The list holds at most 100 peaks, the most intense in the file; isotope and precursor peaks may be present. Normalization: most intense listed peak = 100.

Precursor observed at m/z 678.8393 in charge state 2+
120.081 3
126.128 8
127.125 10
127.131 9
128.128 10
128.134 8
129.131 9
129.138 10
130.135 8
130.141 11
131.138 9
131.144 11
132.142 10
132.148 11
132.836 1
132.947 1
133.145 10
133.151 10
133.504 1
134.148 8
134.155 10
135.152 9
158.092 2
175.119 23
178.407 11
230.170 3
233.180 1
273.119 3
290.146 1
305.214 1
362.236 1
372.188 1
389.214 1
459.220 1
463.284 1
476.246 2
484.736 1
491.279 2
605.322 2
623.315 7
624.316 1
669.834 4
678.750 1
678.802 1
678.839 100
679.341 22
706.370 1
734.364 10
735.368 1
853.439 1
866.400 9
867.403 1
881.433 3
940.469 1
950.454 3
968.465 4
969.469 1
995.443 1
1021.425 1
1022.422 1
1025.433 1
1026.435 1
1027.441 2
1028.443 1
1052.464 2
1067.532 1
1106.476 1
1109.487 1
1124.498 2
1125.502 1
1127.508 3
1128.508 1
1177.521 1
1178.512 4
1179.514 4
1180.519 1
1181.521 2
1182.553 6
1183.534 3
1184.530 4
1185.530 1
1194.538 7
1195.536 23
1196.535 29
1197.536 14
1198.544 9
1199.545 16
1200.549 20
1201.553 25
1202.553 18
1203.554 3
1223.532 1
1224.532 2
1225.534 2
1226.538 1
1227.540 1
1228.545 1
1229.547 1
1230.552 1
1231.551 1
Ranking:
- [TMTpro]-GEGGEFSVDR: 99%
Calculated monoisotopic mass: 1355.6642 Da | Precursor mass error: -0.1 ppm | Source protein: SERPINE1 mRNA-binding protein 1 (SERBP1, Q8NC51) | Observed mass: 1355.664 Da | Residues the ladder does not order: none
Labelled peaks: y(1) at 175.119 | y(2) at 290.146 | y(3) at 389.214 | y(4) at 476.246 | y(5) at 623.315 | y(8) at 866.400 | y(9) at 995.443 | b(1) at 362.236 | b(2) at 491.279 | b(4) at 605.322 | b(5) at 734.364 | b(6) at 881.433 | b(7) at 968.465 | b(8) at 1067.532 | b(9) at 1182.553 | y(1)-17 at 158.092 | y(2)-17 at 273.119 | y(3)-17 at 372.188 | y(4)-17 at 459.220 | b(7)-18 at 950.454 | a(2) at 463.284 | a(5) at 706.370 | a(6) at 853.439 | a(7) at 940.469 | p-18(2+) at 669.834 | p(2+) at 678.839 | immonium F at 120.081 | tag ion at 305.214 | reporter ion at 126.128 | reporter ion at 127.125 | reporter ion at 127.131 | reporter ion at 128.128 | reporter ion at 128.134 | reporter ion at 129.131 | reporter ion at 129.138 | reporter ion at 130.135 | reporter ion at 130.141 | reporter ion at 131.138 | reporter ion at 131.144 | reporter ion at 132.142 | reporter ion at 132.148 | reporter ion at 133.145 | reporter ion at 133.151 | reporter ion at 134.148 | reporter ion at 134.155 | reporter ion at 135.152 | y(5) M+1 at 624.316 | p(2+) M+1 at 679.341 | b(5) M+1 at 735.368 | y(8) M+1 at 867.403 | b(7) M+1 at 969.469

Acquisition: Material from Homo sapiens was analysed. Enzyme used for proteolysis: trypsin. The measurements used Orbitrap Fusion Lumos as the mass spectrometer and HCD for fragmentation.